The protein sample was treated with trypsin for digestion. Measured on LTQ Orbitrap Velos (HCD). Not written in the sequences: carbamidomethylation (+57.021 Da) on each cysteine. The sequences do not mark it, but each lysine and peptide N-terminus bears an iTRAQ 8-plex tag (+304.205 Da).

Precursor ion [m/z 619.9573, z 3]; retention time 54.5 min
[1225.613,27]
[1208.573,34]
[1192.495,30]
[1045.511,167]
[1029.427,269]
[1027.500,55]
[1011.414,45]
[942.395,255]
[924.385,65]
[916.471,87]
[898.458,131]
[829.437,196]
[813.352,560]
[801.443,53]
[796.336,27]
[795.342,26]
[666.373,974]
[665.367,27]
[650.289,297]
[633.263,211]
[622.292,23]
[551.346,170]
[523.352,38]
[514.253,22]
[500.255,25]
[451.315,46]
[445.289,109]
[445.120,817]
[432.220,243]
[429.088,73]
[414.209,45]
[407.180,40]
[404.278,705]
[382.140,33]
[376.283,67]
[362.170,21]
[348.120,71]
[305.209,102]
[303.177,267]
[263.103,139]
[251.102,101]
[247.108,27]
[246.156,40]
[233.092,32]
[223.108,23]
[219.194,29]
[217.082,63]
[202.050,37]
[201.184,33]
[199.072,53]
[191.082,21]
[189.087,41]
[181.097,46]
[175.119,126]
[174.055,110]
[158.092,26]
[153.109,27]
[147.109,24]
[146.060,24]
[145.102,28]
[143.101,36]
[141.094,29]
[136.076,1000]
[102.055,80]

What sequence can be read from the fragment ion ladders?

The neutral mass of the precursor (m/z 619.9573, 3+) is 1856.850 Da.

y ladder, starting at 19.018 for water plus a proton, read from the C-terminus:
y1 175.119: +156.101 = R
y2 246.156: +71.037 = A
y3 303.177: +57.021 = G
y4 432.220: +129.043 = E
y? 650.289: +218.069 = a gap (could be A + M(+15.99), or M + S, in either order)
y? 813.352: +163.063 = Y
y? 942.395: +129.043 = E
y? 1029.427: +87.032 = S
y? 1192.495: +163.068 = Y
Last y ion to MH+: 665.36 = unidentified residues

Starting from a proton (1.007), the b series reads from the N-terminus:
b1 404.278: +403.271 = V with the terminal +304.21
b2 551.346: +147.068 = F
b3 666.373: +115.027 = D
b4 829.437: +163.064 = Y
b5 916.471: +87.034 = S
b6 1045.511: +129.040 = E
b7 1208.573: +163.062 = Y

The steps fix VFDYSEY[gap 218.069]EGAR, where a mass stands for residues that they leave open.

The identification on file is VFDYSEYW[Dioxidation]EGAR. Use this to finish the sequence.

- W[Dioxidation]: calculated 218.069, observed 218.069
The peptide's calculated mass is 1856.852 Da.

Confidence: high
Peak identities:
* 136.076 = imm Y
* 666.373 = b3
* 404.278 = b1
* 813.352 = y6
* 650.289 = y5
* 1029.427 = y8
* 303.177 = y3
* 942.395 = y7
* 432.220 = y4
* 633.263 = y5-NH3
* 829.437 = b4
* 551.346 = b2
* 1045.511 = b6
* 263.103 = int(FD)
* 898.458 = b5-H2O
* 175.119 = y1
* 305.209 = intact tag
* 251.102 = int(YS)
* 916.471 = b5
* 102.055 = imm E
* 348.120 = int(W[Dioxidation]E)
* 376.283 = a1
* 924.385 = y7-H2O
* 217.082 = int(SE)
* 1027.500 = b6-H2O
* 199.072 = int(SE-H2O)
* 801.443 = a4
* 1011.414 = y8-H2O
* 414.209 = y4-H2O
* 189.087 = int(SE-CO)
* 246.156 = y2
* 407.180 = y6++
* 523.352 = a2
* 1208.573 = b7
* 382.140 = int(YW[Dioxidation])
* 233.092 = int(YS-H2O)
* 1192.495 = y9
* 795.342 = y6-H2O
* 158.092 = y1-NH3
* 223.108 = int(YS-CO)